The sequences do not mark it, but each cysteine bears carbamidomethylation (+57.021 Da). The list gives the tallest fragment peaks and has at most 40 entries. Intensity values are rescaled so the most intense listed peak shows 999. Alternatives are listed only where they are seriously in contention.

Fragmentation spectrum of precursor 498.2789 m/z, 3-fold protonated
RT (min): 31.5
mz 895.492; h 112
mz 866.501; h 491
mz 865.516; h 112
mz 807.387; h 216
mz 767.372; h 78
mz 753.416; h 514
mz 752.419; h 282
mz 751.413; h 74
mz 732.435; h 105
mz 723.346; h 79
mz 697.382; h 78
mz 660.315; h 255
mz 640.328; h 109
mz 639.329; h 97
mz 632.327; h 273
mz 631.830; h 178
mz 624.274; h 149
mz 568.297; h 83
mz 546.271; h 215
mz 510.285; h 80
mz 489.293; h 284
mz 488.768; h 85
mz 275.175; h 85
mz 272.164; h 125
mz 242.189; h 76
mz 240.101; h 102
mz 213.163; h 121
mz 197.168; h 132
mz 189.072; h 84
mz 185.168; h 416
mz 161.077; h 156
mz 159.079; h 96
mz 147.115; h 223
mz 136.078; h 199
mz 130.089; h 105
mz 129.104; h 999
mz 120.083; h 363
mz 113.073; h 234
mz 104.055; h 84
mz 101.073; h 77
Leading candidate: VLQQEYSEQLKK
Match confidence: good
Chemical formula: C66H109N17O22; Intensity explained: 37%; Cleavages seen: 4 of 11; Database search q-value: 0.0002; Observed mass: 1491.815 Da; Stretches of unproven order: Q3-Y6, S7-K11
Fragment assignments:
* 147.115 = y1
* 732.435 = y6
* 697.382 = y11^2+
* 213.163 = b2
* 129.104 = y1-H2O
* 130.089 = y1-NH3
* 568.297 = y9-NH3^2+
* 631.830 = y10-H2O^2+
* 632.327 = y10-NH3^2+
* 185.168 = a2
* 101.073 = Q immonium
* 136.078 = Y immonium

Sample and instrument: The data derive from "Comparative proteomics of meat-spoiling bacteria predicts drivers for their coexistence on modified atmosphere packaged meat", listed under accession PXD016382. The sample: material: bacterial cells; medium: meat simulation medium; time: exponential growth phase. The enzyme used for digestion was trypsin. Precursors were fragmented using HCD; instrument: Q Exactive HF-X.